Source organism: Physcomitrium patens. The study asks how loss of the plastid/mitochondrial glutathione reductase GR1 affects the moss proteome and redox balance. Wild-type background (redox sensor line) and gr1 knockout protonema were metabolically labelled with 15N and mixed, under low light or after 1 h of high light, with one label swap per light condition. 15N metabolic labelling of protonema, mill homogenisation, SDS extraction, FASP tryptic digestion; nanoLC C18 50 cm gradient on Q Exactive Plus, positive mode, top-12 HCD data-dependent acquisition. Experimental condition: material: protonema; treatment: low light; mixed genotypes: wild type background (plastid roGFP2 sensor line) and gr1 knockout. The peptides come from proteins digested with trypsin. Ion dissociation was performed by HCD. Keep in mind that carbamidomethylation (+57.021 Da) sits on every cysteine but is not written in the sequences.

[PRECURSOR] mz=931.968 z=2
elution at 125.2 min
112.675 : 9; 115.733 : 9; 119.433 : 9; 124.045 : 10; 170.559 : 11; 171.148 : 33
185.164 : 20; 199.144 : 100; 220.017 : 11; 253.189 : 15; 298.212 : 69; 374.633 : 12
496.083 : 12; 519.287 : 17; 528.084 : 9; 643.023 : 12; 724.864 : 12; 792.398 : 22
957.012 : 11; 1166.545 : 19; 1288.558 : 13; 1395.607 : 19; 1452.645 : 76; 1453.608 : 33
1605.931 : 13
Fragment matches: 171.148 [a2], 199.144 [b2], 298.212 [b3], 519.287 [y5], 792.398 [y7], 1166.545 [y11], 1395.607 [y14], 1452.645 [y15]
Interpretation: VVVIGGGDTGTDCIGTSVR
Confidence in the match: 0.90
Mods: only the fixed ones
Formula: C76H131N23O29S
Calculated monoisotopic mass: 1861.9204 Da
Explained intensity: 62%
Bond coverage: 7 of 18
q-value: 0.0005
Stretches of unproven order: G6-D8, T9-D12, C13-I14, G15-R19